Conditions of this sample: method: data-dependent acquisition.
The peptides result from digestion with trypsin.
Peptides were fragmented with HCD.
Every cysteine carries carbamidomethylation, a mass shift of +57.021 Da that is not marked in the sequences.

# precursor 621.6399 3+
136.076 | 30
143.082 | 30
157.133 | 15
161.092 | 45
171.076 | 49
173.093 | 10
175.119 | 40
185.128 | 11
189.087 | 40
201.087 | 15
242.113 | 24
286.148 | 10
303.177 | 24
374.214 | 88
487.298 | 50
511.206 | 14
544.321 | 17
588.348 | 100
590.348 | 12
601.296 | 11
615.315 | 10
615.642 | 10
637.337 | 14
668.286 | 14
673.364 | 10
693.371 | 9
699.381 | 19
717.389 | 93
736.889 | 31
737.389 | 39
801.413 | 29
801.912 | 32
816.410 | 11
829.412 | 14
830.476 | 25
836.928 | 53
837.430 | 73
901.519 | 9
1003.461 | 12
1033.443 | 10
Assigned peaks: 175.119 (y(1)), 303.177 (y(2)), 374.214 (y(3)), 487.298 (y(4)), 588.348 (y(5)), 717.389 (y(6)), 830.476 (y(7)), 189.087 (b(2)), 1033.443 (b(10)), 286.148 (y(2)-NH3), 699.381 (y(6)-H2O), 829.412 (y(15)-NH3 2+), 171.076 (b(2)-H2O), 242.113 (b(3)-H2O), 161.092 (a(2)), 615.642 (precursor-H2O 3+), 157.133 (int. AL-CO), 173.093 (int. TA), 185.128 (int. AL), 136.076 (Imm-Y)
Peptide call: STAESIVYSALETLAQR and an aluminium ion in place of three protons (+23.958 Da), position not fixed by the fragments
Reliability: 0.90
Precursor neutral mass: 1861.898 Da